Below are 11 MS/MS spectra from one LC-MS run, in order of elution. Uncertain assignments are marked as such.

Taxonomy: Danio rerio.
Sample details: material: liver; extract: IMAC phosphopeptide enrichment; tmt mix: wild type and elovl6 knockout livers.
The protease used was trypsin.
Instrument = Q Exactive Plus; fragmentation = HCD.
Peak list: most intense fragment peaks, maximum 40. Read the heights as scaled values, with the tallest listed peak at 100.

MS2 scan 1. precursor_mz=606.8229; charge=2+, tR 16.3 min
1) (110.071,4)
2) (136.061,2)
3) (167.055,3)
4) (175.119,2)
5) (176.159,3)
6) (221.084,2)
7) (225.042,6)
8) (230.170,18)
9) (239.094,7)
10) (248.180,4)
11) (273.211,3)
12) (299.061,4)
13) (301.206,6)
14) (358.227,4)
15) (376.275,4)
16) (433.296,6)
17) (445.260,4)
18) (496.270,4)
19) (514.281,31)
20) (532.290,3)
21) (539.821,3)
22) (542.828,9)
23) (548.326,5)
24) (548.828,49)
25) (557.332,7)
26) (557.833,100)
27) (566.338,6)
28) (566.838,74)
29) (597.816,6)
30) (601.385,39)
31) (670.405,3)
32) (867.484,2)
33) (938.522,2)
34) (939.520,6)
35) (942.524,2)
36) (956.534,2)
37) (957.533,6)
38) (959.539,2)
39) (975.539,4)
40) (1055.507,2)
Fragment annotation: 376.275 -> y1 +K[TMT6plex], 433.296 -> y2 +G, 601.385 -> y4 +PA, 301.206 -> b1 +[TMT6plex]-A, 358.227 -> b2 +G, 445.260 -> b3 +S, 670.405 -> y5-H3PO4, 514.281 -> b4-H3PO4, 273.211 -> a1, 557.833 -> prec-H3PO4²⁺, 597.816 -> prec-H2O²⁺, 230.170 -> cleaved tag
Peptide call: [TMT6plex]-AGSS[Phospho]PAGK[TMT6plex] (very high, 99%)
PTMs: a TMT 6/10/11-plex tag on the N-terminus, phosphorylation on S4 and a TMT 6/10/11-plex tag on K8 | Mass error: -0.4 ppm | Bonds covered: 6 of 7 | Measured neutral mass: 1211.631 Da

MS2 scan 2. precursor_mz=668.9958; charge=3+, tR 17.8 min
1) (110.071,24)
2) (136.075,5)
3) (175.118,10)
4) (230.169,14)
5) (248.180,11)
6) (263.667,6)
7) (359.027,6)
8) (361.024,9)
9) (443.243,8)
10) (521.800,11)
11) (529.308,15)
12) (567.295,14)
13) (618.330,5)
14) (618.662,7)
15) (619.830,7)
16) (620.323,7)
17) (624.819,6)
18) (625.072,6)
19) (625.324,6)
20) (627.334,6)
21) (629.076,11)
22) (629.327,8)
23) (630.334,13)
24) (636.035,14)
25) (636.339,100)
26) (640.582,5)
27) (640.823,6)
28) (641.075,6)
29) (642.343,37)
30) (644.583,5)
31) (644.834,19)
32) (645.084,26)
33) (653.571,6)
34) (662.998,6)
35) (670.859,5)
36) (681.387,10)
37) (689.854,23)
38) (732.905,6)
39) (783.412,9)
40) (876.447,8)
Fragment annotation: 175.118 -> y1 +R, 529.308 -> y5, 567.295 -> b3 +[TMT6plex]-SSY, 619.830 -> b9²⁺, 670.859 -> y13-H3PO4²⁺, 689.854 -> b11-H3PO4²⁺, 636.339 -> prec-H3PO4³⁺, 662.998 -> prec-H2O³⁺, 110.071 -> immonium H, 136.075 -> immonium Y, 230.169 -> cleaved tag
Peptide call: [TMT6plex]-SSYPPPSHRAS[Phospho]PLSGR (high, 90%)
PTMs: a TMT 6/10/11-plex tag on the N-terminus and phosphorylation on S11 | Mass error: -6.3 ppm | Bonds covered: 4 of 15 | Measured neutral mass: 2003.966 Da

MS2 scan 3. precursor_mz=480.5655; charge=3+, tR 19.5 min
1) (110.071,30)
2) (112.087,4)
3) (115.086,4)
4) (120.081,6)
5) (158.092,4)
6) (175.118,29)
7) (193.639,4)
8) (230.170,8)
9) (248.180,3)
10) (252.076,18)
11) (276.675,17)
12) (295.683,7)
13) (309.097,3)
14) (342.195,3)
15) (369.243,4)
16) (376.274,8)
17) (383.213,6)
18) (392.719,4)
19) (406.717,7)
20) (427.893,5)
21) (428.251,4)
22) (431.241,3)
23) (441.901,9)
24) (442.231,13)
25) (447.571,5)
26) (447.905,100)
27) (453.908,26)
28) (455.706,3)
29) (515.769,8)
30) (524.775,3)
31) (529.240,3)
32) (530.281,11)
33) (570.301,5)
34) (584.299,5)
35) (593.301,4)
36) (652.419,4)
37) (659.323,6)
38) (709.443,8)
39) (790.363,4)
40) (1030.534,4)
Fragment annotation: 175.118 -> y1 +R, 383.213 -> y3 +AH, 530.281 -> y4 +F, 659.323 -> y5 +E, 790.363 -> y6 +M, 193.639 -> b1²⁺ +[TMT6plex]-R, 455.706 -> b5²⁺, 529.240 -> b6²⁺ +F, 158.092 -> y1-NH3, 276.675 -> b3-H3PO4²⁺, 342.195 -> b4-H3PO4²⁺, 406.717 -> b5-H3PO4²⁺, 1030.534 -> b7-H3PO4, 515.769 -> b7-H3PO4²⁺, 584.299 -> b8-H3PO4²⁺, 447.905 -> prec-H3PO4³⁺, 110.071 -> immonium H, 112.087 -> immonium R-NH3, 120.081 -> immonium F, 230.170 -> cleaved tag
Peptide call: [TMT6plex]-RPS[Phospho]MEFAHR (very high, 99%)
PTMs: a TMT 6/10/11-plex tag on the N-terminus and phosphorylation on S3 | Mass error: +0.2 ppm | Bonds covered: 6 of 8 | Measured neutral mass: 1438.675 Da

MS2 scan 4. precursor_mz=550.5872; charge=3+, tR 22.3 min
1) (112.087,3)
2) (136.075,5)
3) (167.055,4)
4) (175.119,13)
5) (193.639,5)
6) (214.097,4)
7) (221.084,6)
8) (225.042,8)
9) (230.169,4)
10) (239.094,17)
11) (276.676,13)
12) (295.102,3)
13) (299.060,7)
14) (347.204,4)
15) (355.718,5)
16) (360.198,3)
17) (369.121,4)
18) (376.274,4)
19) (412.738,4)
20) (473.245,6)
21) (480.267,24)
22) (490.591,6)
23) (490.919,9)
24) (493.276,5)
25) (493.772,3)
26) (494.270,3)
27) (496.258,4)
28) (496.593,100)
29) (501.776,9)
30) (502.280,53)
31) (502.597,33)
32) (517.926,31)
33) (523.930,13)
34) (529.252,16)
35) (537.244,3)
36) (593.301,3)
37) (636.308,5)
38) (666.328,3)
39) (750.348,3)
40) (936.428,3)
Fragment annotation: 175.119 -> y1 +R, 537.244 -> y4 +SM[Oxidation]Q, 193.639 -> b1²⁺ +[TMT6plex]-R, 473.245 -> y4-CH4SO, 636.308 -> y5-CH4SO, 750.348 -> y6-CH4SO, 936.428 -> y7-CH4SO, 276.676 -> b3-H3PO4²⁺, 517.926 -> prec-H3PO4³⁺, 529.252 -> prec-CH4SO³⁺, 112.087 -> immonium R-NH3, 136.075 -> immonium Y, 230.169 -> cleaved tag
Peptide call: [TMT6plex]-RPS[Phospho]WNYSM[Oxidation]QR (moderate, 80%); alternatively [TMT6plex]-RPSWNY[Phospho]SM[Oxidation]QR (very low, 10%)
These differ only in where the modification sits.
Measured neutral mass: 1648.740 Da

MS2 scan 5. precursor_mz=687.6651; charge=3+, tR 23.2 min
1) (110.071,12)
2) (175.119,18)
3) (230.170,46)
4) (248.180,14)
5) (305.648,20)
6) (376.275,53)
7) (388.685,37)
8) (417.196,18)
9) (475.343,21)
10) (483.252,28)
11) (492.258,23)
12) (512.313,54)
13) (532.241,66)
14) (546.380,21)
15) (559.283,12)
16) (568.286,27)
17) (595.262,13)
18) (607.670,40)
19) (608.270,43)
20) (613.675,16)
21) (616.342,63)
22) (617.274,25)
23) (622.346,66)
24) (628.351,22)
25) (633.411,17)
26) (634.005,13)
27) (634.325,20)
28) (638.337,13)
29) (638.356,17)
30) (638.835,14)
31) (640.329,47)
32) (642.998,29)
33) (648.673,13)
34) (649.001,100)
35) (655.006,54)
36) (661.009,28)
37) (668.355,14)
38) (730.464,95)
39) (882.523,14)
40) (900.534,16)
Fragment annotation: 376.275 -> y1 +K[TMT6plex], 475.343 -> y2 +V, 546.380 -> y3 +A, 633.411 -> y4 +S, 730.464 -> y5 +P, 305.648 -> b3²⁺ +[TMT6plex]-GRS[Phospho], 532.241 -> b8²⁺, 900.534 -> y7-H3PO4, 512.313 -> b3-H3PO4, 388.685 -> b5-H2O²⁺, 417.196 -> b6-H2O²⁺, 483.252 -> b8-H3PO4²⁺, 617.274 -> b10-H3PO4²⁺, 655.006 -> prec-H3PO4³⁺, 230.170 -> cleaved tag
Peptide call: [TMT6plex]-GRS[Phospho]PSGPDTS[Phospho]PSAVK[TMT6plex] (moderate, 70%); alternatively [TMT6plex]-GRS[Phospho]PS[Phospho]GPDTSPSAVK[TMT6plex] (very low, 15%); alternatively [TMT6plex]-GRS[Phospho]PSGPDT[Phospho]SPSAVK[TMT6plex] (very low, 5%)
These differ only in where the modification sits.
Measured neutral mass: 2059.973 Da

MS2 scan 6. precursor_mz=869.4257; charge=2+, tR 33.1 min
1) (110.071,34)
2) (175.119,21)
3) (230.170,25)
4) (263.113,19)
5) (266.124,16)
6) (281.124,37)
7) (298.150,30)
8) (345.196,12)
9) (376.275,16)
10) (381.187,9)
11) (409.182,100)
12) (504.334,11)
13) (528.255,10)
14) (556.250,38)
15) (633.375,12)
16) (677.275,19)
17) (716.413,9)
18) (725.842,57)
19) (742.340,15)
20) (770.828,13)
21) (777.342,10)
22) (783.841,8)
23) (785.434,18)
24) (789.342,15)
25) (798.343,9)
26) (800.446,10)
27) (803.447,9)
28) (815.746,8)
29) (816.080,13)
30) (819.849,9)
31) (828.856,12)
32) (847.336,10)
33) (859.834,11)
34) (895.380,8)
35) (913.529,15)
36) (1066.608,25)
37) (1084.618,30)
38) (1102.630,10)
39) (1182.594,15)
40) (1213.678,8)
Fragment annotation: 376.275 -> y1 +K[TMT6plex], 504.334 -> y2 +Q, 633.375 -> y3 +E, 1182.594 -> y8, 281.124 -> b2 +[Acetyl]-TH, 409.182 -> b3 +Q, 556.250 -> b4 +F, 716.413 -> y4-H3PO4, 803.447 -> y5-H3PO4, 1084.618 -> y8-H3PO4, 263.113 -> b2-H2O, 381.187 -> a3, 528.255 -> a4, 266.124 -> int HQ, 110.071 -> immonium H, 230.170 -> cleaved tag
Peptide call: [Acetyl]-THQFPALST[Phospho]EQK[TMT6plex] (moderate, 80%); alternatively [Acetyl]-THQFPALS[Phospho]TEQK[TMT6plex] (very low, 20%)
These differ only in where the modification sits.
Measured neutral mass: 1736.837 Da

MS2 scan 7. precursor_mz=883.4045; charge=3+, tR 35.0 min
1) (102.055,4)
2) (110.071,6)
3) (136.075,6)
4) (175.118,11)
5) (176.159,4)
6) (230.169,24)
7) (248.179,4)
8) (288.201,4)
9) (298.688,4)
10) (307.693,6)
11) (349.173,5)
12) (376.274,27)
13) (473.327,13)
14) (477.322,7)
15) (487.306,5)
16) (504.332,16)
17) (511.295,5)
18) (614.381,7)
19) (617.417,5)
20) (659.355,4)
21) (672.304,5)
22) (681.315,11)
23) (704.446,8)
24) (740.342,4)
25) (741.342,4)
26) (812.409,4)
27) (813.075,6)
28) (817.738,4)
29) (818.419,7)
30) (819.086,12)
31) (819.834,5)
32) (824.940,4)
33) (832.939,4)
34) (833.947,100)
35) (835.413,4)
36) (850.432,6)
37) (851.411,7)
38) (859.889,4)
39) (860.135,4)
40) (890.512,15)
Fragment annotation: 376.274 -> y1 +K[TMT6plex], 477.322 -> y2 +T, 614.381 -> y3 +H, 307.693 -> y3²⁺, 298.688 -> y3-H2O²⁺, 102.055 -> immonium E, 110.071 -> immonium H, 230.169 -> cleaved tag
Peptide call: [Acetyl]-MDNDS[Phospho]INEK[TMT6plex]T[Phospho]LQDVHTK[TMT6plex] (low, 60%); alternatively other (low, 40%)
Measured neutral mass: 2647.192 Da

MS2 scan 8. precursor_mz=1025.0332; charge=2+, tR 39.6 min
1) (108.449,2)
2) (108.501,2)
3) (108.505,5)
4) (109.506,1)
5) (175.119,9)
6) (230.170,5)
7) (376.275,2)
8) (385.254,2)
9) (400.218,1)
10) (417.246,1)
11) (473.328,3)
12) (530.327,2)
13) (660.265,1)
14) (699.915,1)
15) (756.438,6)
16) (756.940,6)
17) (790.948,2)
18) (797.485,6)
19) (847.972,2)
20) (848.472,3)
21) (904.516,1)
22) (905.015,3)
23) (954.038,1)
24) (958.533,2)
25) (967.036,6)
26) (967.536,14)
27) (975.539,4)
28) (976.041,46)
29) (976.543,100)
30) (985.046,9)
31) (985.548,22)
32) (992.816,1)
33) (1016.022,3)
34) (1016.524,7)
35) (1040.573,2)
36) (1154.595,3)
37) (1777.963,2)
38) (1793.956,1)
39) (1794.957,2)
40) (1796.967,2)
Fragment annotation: 175.119 -> y1 +R, 417.246 -> y3 +LE, 530.327 -> y4 +I, 797.485 -> y7 +PAV, 1040.573 -> y9 +NE, 756.438 -> y11²⁺ +NK[TMT6plex], 400.218 -> y3-NH3, 790.948 -> y12-H3PO4²⁺, 847.972 -> y13-H3PO4²⁺, 904.516 -> y14-H3PO4²⁺, 1154.595 -> b8-H3PO4, 976.041 -> prec-H3PO4²⁺, 1016.022 -> prec-H2O²⁺, 1016.524 -> prec-NH3²⁺, 230.170 -> cleaved tag, 756.940 -> y11²⁺ isotope, 848.472 -> y13-H3PO4²⁺ isotope, 905.015 -> y14-H3PO4²⁺ isotope, 976.543 -> prec-H3PO4²⁺ isotope
Peptide call: [Acetyl]-TLNS[Phospho]NK[TMT6plex]NEPAVILER (very high, 99%)
PTMs: acetylation on the N-terminus, phosphorylation on S4 and a TMT 6/10/11-plex tag on K6 | Mass error: +0.6 ppm | Bonds covered: 6 of 14 | Measured neutral mass: 2048.052 Da

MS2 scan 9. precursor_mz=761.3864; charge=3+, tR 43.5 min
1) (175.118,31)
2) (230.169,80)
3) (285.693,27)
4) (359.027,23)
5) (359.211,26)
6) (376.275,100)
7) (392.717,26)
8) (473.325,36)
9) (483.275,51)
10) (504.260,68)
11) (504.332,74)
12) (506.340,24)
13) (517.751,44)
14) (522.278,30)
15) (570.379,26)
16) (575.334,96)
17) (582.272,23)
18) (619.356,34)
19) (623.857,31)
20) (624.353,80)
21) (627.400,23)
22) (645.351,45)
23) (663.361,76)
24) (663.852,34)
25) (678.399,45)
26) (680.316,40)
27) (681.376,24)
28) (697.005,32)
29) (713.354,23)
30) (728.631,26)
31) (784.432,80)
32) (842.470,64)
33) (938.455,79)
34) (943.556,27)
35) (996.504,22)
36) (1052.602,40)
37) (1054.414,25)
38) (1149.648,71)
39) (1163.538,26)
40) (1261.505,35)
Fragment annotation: 175.118 -> y1 +R, 842.470 -> y7, 1052.602 -> y9 +PL, 1149.648 -> y10 +P, 575.334 -> y10²⁺, 623.857 -> y11²⁺ +P, 359.211 -> b1 +[TMT6plex]-E, 624.353 -> b4 +PPA, 938.455 -> b7-H3PO4, 230.169 -> cleaved tag
Peptide call: [TMT6plex]-EPPAC[Carbamidomethyl]AT[Phospho]PPPLPVTELQR (high, 90%)
PTMs: a TMT 6/10/11-plex tag on the N-terminus, carbamidomethylation on C5 and phosphorylation on T7 | Mass error: -0.3 ppm | Bonds covered: 7 of 17 | Measured neutral mass: 2281.137 Da

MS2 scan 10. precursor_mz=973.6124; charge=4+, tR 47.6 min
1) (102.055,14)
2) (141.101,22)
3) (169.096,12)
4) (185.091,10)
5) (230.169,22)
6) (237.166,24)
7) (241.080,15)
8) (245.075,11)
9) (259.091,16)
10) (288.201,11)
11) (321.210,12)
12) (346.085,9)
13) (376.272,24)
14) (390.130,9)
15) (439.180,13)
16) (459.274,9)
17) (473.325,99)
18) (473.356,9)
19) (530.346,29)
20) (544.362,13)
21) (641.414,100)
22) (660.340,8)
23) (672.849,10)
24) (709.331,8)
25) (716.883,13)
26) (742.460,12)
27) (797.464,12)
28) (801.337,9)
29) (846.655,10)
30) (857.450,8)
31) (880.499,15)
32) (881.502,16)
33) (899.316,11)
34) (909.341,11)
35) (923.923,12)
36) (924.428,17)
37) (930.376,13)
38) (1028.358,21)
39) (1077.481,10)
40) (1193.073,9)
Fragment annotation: 376.272 -> y1 +K[TMT6plex], 473.325 -> y2 +P, 237.166 -> y2²⁺, 544.362 -> y3 +A, 641.414 -> y4 +P, 321.210 -> y4²⁺, 742.460 -> y5 +T, 899.316 -> b5, 1028.358 -> b6 +E, 801.337 -> b5-H3PO4, 930.376 -> b6-H3PO4, 141.101 -> int PA-CO, 169.096 -> int PA, 241.080 -> int EE-H2O, 245.075 -> int DE, 259.091 -> int EE, 346.085 -> int DDD, 390.130 -> int EEM, 102.055 -> immonium E, 230.169 -> cleaved tag
Peptide call: [TMT6plex]-EES[Phospho]DEEEDDDEEEDDS[Phospho]EEEEMDTTPAPK[TMT6plex] (moderate, 75%); alternatively [TMT6plex]-EES[Phospho]DEEEDDDEEEDDSEEEEMDT[Phospho]TPAPK[TMT6plex] (very low, 15%)
These differ only in where the modification sits.
Measured neutral mass: 3890.420 Da

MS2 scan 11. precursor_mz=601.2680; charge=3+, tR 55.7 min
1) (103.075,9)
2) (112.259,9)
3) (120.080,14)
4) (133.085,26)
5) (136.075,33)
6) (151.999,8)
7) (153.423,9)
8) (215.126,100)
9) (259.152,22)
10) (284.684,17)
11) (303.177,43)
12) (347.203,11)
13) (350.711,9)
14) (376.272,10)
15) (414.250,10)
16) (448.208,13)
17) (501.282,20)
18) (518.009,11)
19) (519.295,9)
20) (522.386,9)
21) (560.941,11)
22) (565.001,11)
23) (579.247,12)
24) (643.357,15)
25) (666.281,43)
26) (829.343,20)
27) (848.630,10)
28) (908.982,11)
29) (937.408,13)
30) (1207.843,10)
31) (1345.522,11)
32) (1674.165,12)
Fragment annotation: 448.208 -> y4, 579.247 -> y5 +M, 666.281 -> y6 +S, 829.343 -> y7 +Y, 519.295 -> b3 +[TMT6plex]-TTS, 414.250 -> b2-H2O, 501.282 -> b3-H2O, 136.075 -> immonium Y
Peptide call: [TMT6plex]-TTSLS[Phospho]SSYSMEGSR (low, 40%); alternatively [TMT6plex]-TTSLSS[Phospho]SYSMEGSR (very low, 20%); alternatively [TMT6plex]-TTSLSSS[Phospho]YSMEGSR (very low, 20%); alternatively other (very low, 20%)
These differ only in where the modification sits.
Measured neutral mass: 1800.782 Da